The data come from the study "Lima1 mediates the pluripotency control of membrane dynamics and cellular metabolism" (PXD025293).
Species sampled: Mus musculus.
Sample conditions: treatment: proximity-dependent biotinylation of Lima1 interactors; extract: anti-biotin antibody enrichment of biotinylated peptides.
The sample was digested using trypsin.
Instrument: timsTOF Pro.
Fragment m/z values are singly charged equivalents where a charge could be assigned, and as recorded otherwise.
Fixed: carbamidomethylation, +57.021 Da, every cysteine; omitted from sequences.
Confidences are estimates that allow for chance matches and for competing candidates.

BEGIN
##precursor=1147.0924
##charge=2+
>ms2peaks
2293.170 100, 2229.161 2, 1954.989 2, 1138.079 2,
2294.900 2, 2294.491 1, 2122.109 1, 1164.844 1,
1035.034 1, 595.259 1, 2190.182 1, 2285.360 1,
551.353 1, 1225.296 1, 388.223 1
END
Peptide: NGHTGQLSAITVFM[Oxidation]LFGGSLAR - 60%
Observed mass: 2292.170 Da
Fragment matches:
* 2122.109 = y(20)
* 595.259 = b(6)
* 1138.079 = parent-H2O²⁺
* 2293.170 = parent